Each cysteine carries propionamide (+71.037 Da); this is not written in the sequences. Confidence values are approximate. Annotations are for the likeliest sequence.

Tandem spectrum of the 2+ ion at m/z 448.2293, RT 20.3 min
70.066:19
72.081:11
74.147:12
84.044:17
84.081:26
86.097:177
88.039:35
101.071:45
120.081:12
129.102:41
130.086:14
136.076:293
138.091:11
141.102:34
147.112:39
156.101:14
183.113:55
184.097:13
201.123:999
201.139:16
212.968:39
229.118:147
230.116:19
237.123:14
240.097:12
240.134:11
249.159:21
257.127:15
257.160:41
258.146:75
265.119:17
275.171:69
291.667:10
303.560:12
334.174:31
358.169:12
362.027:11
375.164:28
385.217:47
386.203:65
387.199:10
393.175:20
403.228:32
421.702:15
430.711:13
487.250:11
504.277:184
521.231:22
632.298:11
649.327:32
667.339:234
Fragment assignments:
147.112	y1 +K
275.171	y2 +Q
403.228	y3 +Q
504.277	y4 +T
667.339	y5 +Y
334.174	y5(2+)
229.118	b2 +DL
129.102	y1-18
130.086	y1-17
257.160	y2-18
258.146	y2-17
385.217	y3-18
386.203	y3-17
487.250	y4-17
649.327	y5-18
88.039	a1
201.123	a2
237.123	internal-YT-28
265.119	internal-YT
358.169	internal-TQQ
375.164	internal-YTQ-18
393.175	internal-YTQ
521.231	internal-YTQQ
84.044	imm Q-17
84.081	imm K-17
86.097	imm L/I
101.071	imm Q
136.076	imm Y
Top hit: DLYTQQK, 99%
Mods: none
Elemental formula: C39H62N10O14
Theoretical neutral mass: 894.4447 Da
Intensity explained: 87%
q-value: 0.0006
Organism: Bos taurus
Observed mass: 894.444 Da
Residues whose order the peaks leave open: D1-L2

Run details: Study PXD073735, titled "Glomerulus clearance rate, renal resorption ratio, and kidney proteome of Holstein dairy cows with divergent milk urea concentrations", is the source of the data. The sample comes from Bos taurus. The sample: strain: German Holstein; material: kidney cortex and medulla; medium: total mixed ration, 15% crude protein. Digestion was done with trypsin. Mass spectrometer: Q Exactive HF.